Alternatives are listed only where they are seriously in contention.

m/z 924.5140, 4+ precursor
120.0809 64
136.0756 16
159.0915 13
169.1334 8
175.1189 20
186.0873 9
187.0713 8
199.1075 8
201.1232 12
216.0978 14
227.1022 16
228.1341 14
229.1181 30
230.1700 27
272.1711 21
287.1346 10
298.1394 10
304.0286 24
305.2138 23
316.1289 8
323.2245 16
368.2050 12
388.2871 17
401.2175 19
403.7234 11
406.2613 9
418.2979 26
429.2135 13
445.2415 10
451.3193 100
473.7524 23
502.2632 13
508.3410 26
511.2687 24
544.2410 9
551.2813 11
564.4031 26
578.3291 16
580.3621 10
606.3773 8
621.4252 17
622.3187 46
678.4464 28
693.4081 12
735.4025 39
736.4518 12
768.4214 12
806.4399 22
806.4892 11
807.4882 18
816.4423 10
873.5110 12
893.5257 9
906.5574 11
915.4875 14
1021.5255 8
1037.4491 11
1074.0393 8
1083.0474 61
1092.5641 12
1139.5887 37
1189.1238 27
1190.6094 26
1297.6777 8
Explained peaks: 451.3193 y1; 564.4031 y2; 678.4464 y3; 807.4882 y4; 906.5574 y5; 406.2613 b1; 606.3773 b3; 693.4081 b4; 806.4892 b5; 893.5257 b6; 1297.6777 b10; 1083.0474 b19++; 1139.5887 b20++; 1189.1238 b21++; 1074.0393 b19-H2O++; 305.2138 whole tag
Peptide call: [TMTpro]-TLSSLSTSTDAASVVHSTDLVVEAIVENLK[TMTpro] (0.90)
PTMs: a TMTpro tag on the N-terminus and a TMTpro tag on K30
Formula: C148[13C]14H274N36[15N]4O56
Calculated monoisotopic mass: 3694.0173 Da
Matched intensity: 32%
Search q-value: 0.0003
Taxon: Rattus norvegicus
Observed mass: 3694.027 Da
Stretches of unproven order: L2-S3, T7-D10, A11-D19, V22-I25

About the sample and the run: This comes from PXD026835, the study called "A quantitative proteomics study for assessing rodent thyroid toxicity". Sampled organism(s): Rattus norvegicus. Sample conditions: strain: Wistar (RjHan:WI), male; material: liver; fraction: 2. Digestion was done with trypsin. Acquired on Q Exactive HF with HCD.